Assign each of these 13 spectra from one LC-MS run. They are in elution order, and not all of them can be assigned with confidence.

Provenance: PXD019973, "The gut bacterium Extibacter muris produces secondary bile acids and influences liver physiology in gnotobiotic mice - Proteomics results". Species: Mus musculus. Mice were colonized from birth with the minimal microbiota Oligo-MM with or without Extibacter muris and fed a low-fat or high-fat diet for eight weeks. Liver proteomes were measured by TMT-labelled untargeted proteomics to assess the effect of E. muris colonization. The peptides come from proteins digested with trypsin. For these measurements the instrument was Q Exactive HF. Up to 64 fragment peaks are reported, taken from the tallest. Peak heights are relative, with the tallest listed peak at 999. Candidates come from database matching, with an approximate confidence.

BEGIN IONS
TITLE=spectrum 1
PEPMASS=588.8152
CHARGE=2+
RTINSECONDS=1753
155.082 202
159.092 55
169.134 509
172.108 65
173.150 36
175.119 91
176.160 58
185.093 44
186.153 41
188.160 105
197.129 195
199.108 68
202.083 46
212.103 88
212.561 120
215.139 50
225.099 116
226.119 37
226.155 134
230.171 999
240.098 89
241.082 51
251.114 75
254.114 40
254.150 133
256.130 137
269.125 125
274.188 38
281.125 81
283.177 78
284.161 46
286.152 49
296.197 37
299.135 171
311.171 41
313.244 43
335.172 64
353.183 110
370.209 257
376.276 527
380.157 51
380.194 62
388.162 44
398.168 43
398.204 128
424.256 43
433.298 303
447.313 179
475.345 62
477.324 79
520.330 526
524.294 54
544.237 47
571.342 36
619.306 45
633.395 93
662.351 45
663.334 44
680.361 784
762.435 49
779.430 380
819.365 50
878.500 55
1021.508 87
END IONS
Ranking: {"EREEWAK[TMT6plex]": 0.90}
PTMs: a TMT 6/10/11-plex tag on K7 | Matched intensity: 26%
Peak identities:
- 159.092: imm(W)
- 230.171: cleaved tag
- 269.125: b2-NH3
- 286.152: b2
- 376.276: y1
- 398.168: b3-NH3
- 447.313: y2
- 524.294: y6^2+
- 544.237: b4
- 633.395: y3
- 762.435: y4

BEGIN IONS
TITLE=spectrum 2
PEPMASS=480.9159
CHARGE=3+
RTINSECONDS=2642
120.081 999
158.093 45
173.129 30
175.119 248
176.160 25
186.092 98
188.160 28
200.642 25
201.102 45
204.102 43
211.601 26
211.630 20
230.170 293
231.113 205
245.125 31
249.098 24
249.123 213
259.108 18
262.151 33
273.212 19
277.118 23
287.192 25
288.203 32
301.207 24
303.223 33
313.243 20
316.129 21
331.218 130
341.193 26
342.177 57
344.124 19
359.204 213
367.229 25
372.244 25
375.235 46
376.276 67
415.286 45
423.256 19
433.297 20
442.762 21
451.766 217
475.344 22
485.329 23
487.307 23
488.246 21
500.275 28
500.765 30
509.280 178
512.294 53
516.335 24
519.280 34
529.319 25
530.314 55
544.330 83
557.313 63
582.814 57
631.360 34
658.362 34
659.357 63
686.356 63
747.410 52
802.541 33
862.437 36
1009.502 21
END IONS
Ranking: {"[TMT6plex]-AASAQSRGC[Carbamidomethyl]FR selected as M+1": 0.40, "[TMT6plex]-AASAQ[Deamidated]SRGC[Carbamidomethyl]FR": 0.10, "something else": 0.50}
Either deamidation, or the instrument picked a heavier isotope.
Peak identities (best match):
- 120.081: imm(F)
- 158.093: y1-NH3
- 175.119: y1
- 230.170: cleaved tag
- 273.212: a1
- 301.207: b1
- 372.244: b2
- 530.314: b4

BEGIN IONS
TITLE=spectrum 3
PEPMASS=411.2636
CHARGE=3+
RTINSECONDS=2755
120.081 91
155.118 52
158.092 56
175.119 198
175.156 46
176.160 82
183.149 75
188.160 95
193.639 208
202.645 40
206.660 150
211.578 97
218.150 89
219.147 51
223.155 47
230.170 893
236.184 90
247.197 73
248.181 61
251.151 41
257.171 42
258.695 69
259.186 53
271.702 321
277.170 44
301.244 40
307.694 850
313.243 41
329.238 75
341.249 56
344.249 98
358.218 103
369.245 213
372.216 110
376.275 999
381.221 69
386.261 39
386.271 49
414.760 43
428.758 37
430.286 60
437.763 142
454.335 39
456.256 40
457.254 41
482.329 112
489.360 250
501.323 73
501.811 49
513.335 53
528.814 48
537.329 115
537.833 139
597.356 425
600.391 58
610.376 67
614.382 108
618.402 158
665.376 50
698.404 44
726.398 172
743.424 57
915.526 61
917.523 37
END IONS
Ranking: {"K[TMT6plex]AANEIK[TMT6plex]": 0.20, "[TMT6plex]-VGSAAQLK[TMT6plex]": 0.20, "something else": 0.60}
Peak identities (best match):
- 230.170: cleaved tag
- 307.694: b4^2+
- 372.216: b5^2+
- 376.275: y1
- 428.758: b6^2+
- 437.763: y6^2+
- 482.329: b3-H2O
- 489.360: y2
- 597.356: b4-NH3
- 600.391: y3-H2O
- 614.382: b4
- 618.402: y3
- 726.398: b5-NH3
- 743.424: b5

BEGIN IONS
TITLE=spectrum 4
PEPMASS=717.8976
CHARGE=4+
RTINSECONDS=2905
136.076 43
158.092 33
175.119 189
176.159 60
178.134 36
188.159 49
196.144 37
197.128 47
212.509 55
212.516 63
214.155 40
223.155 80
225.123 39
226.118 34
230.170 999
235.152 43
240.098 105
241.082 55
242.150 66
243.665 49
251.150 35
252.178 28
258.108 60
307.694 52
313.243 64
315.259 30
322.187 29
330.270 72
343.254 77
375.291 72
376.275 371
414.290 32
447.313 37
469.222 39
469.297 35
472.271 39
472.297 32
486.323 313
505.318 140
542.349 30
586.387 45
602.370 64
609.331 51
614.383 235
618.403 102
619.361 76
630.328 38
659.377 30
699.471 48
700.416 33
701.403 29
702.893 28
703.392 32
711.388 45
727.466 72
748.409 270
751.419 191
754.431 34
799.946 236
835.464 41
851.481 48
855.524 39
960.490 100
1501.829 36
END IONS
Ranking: {"K[TMT6plex]QQLQEQSAPPSK[TMT6plex]PDGQLQFR": 0.75, "[TMT6plex]-KQQLQEQSAPPSK[TMT6plex]PDGQLQFR": 0.25}
The doubt is over which residue is modified.
Peak identities (best match):
- 158.092: y1-NH3
- 175.119: y1
- 230.170: cleaved tag
- 235.152: b2-NH3^2+
- 243.665: b2^2+
- 307.694: b3^2+
- 322.187: y2
- 330.270: a1
- 469.297: b2-NH3
- 486.323: b2
- 542.349: internal-PSK[TMT6plex]
- 586.387: a3
- 614.383: b3
- 659.377: y9^2+
- 699.471: a4
- 702.893: y10^2+
- 703.392: y10^2+ M+1
- 727.466: b4
- 748.409: y6
- 751.419: y11^2+
- 754.431: internal-PSK[TMT6plex]PD
- 799.946: y12^2+
- 835.464: y13^2+
- 851.481: internal-PPSK[TMT6plex]PD
- 855.524: b5
- 960.490: y8
- 1501.829: y11

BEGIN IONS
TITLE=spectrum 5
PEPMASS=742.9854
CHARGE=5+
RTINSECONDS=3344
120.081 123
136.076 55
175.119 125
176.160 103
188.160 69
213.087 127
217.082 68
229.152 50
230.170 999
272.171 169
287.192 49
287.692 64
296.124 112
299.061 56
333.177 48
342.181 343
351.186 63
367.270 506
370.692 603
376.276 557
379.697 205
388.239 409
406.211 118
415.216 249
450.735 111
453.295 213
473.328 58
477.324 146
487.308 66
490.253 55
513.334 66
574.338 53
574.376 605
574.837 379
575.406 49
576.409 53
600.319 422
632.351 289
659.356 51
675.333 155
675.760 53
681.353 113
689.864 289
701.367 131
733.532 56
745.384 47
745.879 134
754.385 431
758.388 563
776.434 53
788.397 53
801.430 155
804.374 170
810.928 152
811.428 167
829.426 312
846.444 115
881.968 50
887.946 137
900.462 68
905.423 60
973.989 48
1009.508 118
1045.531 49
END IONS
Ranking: {"[TMT6plex]-GTPDTGAASEEK[TMT6plex]GDTAAALEDDNEGDK[TMT6plex]K[TMT6plex] selected as M+2": 0.99}
PTMs: a TMT 6/10/11-plex tag on the N-terminus, a TMT 6/10/11-plex tag on K12, a TMT 6/10/11-plex tag on K27 and a TMT 6/10/11-plex tag on K28 | Matched intensity: 62%
Peak identities:
- 213.087: internal-PD
- 217.082: internal-DT
- 230.170: cleaved tag
- 287.192: b1
- 367.270: y2^2+
- 376.276: y1
- 388.239: b2
- 453.295: y4^2+
- 487.308: internal-EK[TMT6plex]
- 574.837: y6^2+
- 600.319: b4
- 632.351: y7^2+
- 659.356: internal-EK[TMT6plex]GD
- 681.353: y8-NH3^2+
- 689.864: y8^2+
- 701.367: b5
- 733.532: y2
- 745.384: y9-H2O^2+
- 745.879: y9-NH3^2+
- 754.385: y9^2+
- 758.388: b6
- 801.430: a7
- 810.928: y10^2+
- 811.428: y10^2+ M+1
- 829.426: b7
- 846.444: y11^2+
- 881.968: y12^2+
- 887.946: b14^2+
- 900.462: b8
- 973.989: b16^2+
- 1009.508: b17^2+

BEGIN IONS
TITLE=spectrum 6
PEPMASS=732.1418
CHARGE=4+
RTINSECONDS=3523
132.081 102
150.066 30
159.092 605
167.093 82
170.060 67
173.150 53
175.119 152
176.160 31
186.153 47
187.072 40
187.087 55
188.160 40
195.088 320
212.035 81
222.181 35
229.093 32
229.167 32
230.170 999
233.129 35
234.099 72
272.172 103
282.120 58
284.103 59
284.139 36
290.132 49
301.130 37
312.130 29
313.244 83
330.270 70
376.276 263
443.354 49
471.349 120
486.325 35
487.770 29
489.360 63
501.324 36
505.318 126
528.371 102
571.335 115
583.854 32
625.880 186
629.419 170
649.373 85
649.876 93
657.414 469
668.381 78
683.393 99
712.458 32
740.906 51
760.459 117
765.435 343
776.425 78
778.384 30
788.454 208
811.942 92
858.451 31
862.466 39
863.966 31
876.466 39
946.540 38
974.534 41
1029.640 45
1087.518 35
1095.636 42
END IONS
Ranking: {"K[TMT6plex]LGEMWNNTAADDK[TMT6plex]QPYEK[TMT6plex]": 0.98}
PTMs: a TMT 6/10/11-plex tag on K1, a TMT 6/10/11-plex tag on K14 and a TMT 6/10/11-plex tag on K19 | Matched intensity: 66%
Peak identities:
- 159.092: imm(W)
- 187.072: internal-GE
- 229.093: internal-NN
- 230.170: cleaved tag
- 301.130: internal-WN
- 330.270: a1
- 376.276: y1
- 443.354: a2
- 471.349: b2
- 486.325: internal-K[TMT6plex]Q
- 487.770: b6^2+
- 505.318: y2
- 528.371: b3
- 625.880: y6^2+
- 629.419: a4
- 657.414: b4
- 668.381: y3
- 683.393: y7^2+
- 740.906: y8^2+
- 760.459: a5
- 765.435: y4
- 776.425: y9^2+
- 788.454: b5
- 811.942: y10^2+
- 862.466: y11^2+
- 876.466: y5-NH3
- 946.540: a6
- 974.534: b6

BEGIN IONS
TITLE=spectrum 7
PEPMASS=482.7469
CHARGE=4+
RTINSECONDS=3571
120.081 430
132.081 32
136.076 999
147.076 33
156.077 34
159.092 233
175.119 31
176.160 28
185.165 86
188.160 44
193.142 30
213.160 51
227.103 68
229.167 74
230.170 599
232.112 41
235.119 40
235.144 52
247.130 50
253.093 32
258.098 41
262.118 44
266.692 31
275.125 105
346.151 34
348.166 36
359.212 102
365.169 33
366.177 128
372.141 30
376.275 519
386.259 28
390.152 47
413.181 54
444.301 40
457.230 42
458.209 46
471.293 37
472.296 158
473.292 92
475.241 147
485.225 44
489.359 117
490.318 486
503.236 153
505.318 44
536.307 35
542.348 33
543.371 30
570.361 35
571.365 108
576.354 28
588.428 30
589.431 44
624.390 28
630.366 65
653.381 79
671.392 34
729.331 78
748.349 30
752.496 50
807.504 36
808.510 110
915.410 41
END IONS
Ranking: {"LDHHPEWFNVYNK[TMT6plex]": 0.99}
PTMs: a TMT 6/10/11-plex tag on K13 | Matched intensity: 70%
Peak identities:
- 120.081: imm(F)
- 136.076: imm(Y)
- 159.092: imm(W)
- 227.103: internal-PE
- 230.170: cleaved tag
- 235.119: internal-HP
- 247.130: internal-HH-CO
- 253.093: internal-DH
- 262.118: internal-FN
- 275.125: internal-HH
- 348.166: b3-H2O
- 365.169: b6^2+
- 366.177: b3
- 376.275: y1
- 390.152: internal-DHH
- 413.181: internal-PEW
- 458.209: b7^2+
- 473.292: y2-NH3
- 475.241: a4
- 485.225: b4-H2O
- 490.318: y2
- 503.236: b4
- 653.381: y3
- 729.331: b6
- 915.410: b7

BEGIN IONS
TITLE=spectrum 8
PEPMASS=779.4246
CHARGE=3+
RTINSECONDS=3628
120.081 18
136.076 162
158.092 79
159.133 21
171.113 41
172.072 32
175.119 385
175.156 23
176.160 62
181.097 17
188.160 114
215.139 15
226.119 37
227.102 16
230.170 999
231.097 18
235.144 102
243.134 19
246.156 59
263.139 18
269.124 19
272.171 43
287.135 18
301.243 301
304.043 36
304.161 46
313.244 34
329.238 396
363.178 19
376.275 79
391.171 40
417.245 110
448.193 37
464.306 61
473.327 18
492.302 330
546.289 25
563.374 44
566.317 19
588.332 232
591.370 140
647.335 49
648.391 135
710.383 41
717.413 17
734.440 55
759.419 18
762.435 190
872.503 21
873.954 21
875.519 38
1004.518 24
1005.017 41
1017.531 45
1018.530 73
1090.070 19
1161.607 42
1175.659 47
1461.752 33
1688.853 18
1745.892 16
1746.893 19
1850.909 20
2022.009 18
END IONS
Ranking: {"[TMT6plex]-VYVGNLGNN[Deamidated]GNK[TMT6plex]TELER": 0.98}
PTMs: a TMT 6/10/11-plex tag on the N-terminus, deamidation on N9 and a TMT 6/10/11-plex tag on K12 | Matched intensity: 81%
Peak identities:
- 136.076: imm(Y)
- 158.092: y1-NH3
- 171.113: internal-LG
- 172.072: internal-GN
- 175.119: y1
- 215.139: internal-EL-CO
- 230.170: cleaved tag
- 231.097: internal-TE
- 235.144: internal-YV-CO
- 243.134: internal-EL
- 263.139: internal-YV
- 287.135: y2-NH3
- 301.243: a1
- 304.161: y2
- 329.238: b1
- 417.245: y3
- 464.306: a2
- 492.302: b2
- 546.289: y4
- 563.374: a3
- 588.332: y8^2+
- 591.370: b3
- 647.335: y5
- 648.391: b4
- 734.440: a5
- 762.435: b5
- 875.519: b6
- 1004.518: y16^2+
- 1005.017: y16^2+ M+1
- 1161.607: b9
- 1175.659: y8
- 1461.752: y11
- 1745.892: y14
- 1746.893: y14 M+1

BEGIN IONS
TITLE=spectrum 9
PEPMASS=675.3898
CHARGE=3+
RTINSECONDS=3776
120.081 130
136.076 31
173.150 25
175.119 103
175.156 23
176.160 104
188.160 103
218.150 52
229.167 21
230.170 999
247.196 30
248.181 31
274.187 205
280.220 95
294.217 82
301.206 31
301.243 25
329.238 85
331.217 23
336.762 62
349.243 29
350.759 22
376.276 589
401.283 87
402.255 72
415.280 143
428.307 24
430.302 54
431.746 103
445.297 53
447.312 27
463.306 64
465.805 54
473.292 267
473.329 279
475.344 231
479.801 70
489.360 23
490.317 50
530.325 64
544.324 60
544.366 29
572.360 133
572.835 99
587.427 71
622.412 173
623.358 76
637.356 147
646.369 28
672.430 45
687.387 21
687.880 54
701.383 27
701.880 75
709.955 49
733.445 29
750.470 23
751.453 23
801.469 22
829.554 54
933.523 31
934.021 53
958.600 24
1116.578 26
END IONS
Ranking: {"[TMT6plex]-K[TMT6plex]LEEEGEQ[Deamidated]FVK[TMT6plex]": 0.85, "[TMT6plex]-K[TMT6plex]LEEEGEQFVK[TMT6plex] selected as M+1": 0.15}
Either deamidation, or the instrument picked a heavier isotope.
PTMs: a TMT 6/10/11-plex tag on the N-terminus, a TMT 6/10/11-plex tag on K1, deamidation on Q8 and a TMT 6/10/11-plex tag on K11 | Matched intensity: 53%
Peak identities (best match):
- 120.081: imm(F)
- 230.170: cleaved tag
- 294.217: b1^2+
- 350.759: b2^2+
- 376.276: y1
- 415.280: b3^2+
- 431.746: y5-H2O^2+
- 475.344: y2
- 479.801: b4^2+
- 544.324: b5^2+
- 572.835: b6^2+
- 587.427: b1
- 622.412: y3
- 637.356: b7^2+
- 701.880: b8^2+
- 733.445: y4-H2O
- 751.453: y4
- 829.554: b3
- 958.600: b4

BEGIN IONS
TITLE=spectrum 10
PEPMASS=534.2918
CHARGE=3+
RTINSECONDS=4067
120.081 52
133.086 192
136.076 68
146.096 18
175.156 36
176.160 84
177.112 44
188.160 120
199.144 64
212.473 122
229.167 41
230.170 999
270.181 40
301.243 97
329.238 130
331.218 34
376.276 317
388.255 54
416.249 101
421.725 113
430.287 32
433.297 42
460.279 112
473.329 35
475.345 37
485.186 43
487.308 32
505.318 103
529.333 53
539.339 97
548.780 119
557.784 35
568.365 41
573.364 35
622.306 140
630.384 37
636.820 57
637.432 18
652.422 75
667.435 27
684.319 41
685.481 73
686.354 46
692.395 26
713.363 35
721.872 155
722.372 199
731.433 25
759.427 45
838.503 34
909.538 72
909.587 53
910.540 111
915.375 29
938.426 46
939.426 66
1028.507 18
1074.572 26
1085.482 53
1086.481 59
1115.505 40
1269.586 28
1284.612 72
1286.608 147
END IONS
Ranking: {"[TMT6plex]-VMIGESIDEK[TMT6plex] + a sodium ion in place of a proton (+21.982 Da) (site open)": 0.90}
Peak identities:
- 230.170: cleaved tag
- 301.243: a1
- 329.238: b1
- 376.276: y1
- 421.725: y5^2+
- 460.279: b2
- 487.308: y2-H2O
- 505.318: y2
- 573.364: b3
- 630.384: b4
- 636.820: y9^2+
- 731.433: a5
- 759.427: b5
- 1028.507: y7

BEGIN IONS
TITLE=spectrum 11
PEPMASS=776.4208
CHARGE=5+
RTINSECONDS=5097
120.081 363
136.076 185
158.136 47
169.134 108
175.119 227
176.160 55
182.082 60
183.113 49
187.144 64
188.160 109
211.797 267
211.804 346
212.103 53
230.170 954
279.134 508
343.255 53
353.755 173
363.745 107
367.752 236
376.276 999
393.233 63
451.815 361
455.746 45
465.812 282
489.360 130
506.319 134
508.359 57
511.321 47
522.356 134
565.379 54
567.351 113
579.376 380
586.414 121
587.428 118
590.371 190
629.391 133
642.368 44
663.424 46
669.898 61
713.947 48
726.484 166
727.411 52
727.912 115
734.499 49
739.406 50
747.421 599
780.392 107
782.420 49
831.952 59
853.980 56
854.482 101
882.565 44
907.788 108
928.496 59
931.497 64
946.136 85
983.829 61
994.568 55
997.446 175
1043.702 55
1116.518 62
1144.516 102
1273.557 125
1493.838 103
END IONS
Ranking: {"[TMT6plex]-K[TMT6plex]FPVLNPATEEVIC[Carbamidomethyl]HVEEGDK[TMT6plex]ADVDK[TMT6plex] plus a sodium ion in place of a proton (+21.982 Da), site not determined": 0.90}
Peak identities:
- 120.081: imm(F)
- 230.170: cleaved tag
- 367.752: b2^2+
- 376.276: y1
- 465.812: b4^2+
- 522.356: b5^2+
- 567.351: y6^2+
- 579.376: b6^2+
- 587.428: b1
- 590.371: y3
- 663.424: b8^2+
- 713.947: b9^2+
- 734.499: b2
- 739.406: b15^3+
- 782.420: y10^2+
- 831.952: y11^2+
- 853.980: b11^2+
- 854.482: b11^2+ M+1
- 907.788: y20^3+
- 1043.702: b5

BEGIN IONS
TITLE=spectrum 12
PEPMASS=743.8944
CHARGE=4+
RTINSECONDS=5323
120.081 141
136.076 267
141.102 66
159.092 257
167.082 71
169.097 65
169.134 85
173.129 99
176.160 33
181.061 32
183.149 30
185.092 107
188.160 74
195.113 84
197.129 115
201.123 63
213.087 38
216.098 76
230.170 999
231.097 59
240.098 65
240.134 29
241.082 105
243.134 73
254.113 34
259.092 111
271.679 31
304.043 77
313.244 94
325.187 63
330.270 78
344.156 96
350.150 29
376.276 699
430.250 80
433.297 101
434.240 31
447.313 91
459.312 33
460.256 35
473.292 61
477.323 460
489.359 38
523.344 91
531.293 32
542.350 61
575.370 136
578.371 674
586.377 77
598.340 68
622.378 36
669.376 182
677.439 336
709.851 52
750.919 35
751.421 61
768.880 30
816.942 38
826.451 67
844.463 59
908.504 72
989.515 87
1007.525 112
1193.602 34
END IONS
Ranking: {"EELDK[TMT6plex]YWSQQIEESTTVVTTK[TMT6plex]": 0.90}
PTMs: a TMT 6/10/11-plex tag on K5 and a TMT 6/10/11-plex tag on K21 | Matched intensity: 65%
Peak identities:
- 136.076: imm(Y)
- 159.092: imm(W)
- 173.129: internal-TV-CO
- 201.123: internal-TV
- 216.098: internal-SQ
- 230.170: cleaved tag
- 231.097: a2
- 241.082: b2-H2O
- 243.134: internal-EL
- 259.092: b2
- 344.156: internal-SQQ
- 350.150: internal-YW
- 376.276: y1
- 459.312: y2-H2O
- 473.292: internal-DK[TMT6plex]
- 477.323: y2
- 578.371: y3
- 586.377: internal-LDK[TMT6plex]
- 677.439: y4
- 768.880: b10^2+
- 826.451: b5-H2O
- 844.463: b5
- 989.515: b6-H2O
- 1007.525: b6
- 1193.602: b7

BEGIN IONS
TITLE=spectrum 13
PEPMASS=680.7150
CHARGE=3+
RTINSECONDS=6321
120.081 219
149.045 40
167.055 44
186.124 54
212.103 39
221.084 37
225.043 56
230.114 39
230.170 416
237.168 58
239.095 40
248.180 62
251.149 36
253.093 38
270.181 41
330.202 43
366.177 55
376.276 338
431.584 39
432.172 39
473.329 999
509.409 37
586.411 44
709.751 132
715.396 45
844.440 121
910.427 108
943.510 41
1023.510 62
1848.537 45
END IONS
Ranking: {"DSTQLLDHLFANVIPK[TMT6plex]": 0.90}
PTMs: a TMT 6/10/11-plex tag on K16 | Matched intensity: 74%
Peak identities:
- 120.081: imm(F)
- 212.103: internal-TQ-H2O
- 230.114: internal-TQ
- 230.170: cleaved tag
- 237.168: y2^2+
- 251.149: internal-HL
- 253.093: internal-DH
- 366.177: internal-LDH
- 376.276: y1
- 432.172: b4
- 473.329: y2
- 586.411: y3
- 910.427: b8
- 1023.510: b9